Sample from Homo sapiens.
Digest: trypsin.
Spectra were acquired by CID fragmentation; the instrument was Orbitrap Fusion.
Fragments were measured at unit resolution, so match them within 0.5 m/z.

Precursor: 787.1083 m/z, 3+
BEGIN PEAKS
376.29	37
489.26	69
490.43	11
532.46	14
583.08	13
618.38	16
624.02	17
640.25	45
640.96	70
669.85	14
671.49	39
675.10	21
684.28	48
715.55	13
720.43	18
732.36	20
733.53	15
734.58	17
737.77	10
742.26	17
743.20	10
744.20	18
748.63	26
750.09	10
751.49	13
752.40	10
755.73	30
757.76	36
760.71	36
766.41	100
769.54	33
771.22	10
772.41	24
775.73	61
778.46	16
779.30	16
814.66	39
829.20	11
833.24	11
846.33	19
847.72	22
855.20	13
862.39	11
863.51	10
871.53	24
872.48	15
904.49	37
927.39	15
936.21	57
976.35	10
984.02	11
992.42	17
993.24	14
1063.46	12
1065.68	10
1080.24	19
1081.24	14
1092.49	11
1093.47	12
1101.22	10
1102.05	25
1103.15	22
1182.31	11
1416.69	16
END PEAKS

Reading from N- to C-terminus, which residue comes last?
Lysine, i.e. K.

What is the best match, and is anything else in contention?
(+229.16)-K(+229.16)FLESTDSFNNELK(+229.16)
Confidence in the match: 99%

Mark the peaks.
y1 (376.29) | y2 (489.26) | y2 13C (490.43) | b6++ (583.08) | y3 (618.38) | b7++ (640.25) | b8++ (684.28) | y4 (732.36) | b2 (734.58) | b9++ (757.76) | b10++ (814.66) | y5 (846.33) | b11-H2O++ (862.39) | b11++ (871.53) | b12++ (936.21) | b4 or y6-NH3 (976.35) | b13++ (992.42) | b5 or y7-NH3 (1063.46)

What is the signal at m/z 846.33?
The peak at m/z 846.33 is assigned to y5, which represents the last 5 residues (NNELK), charge 1+.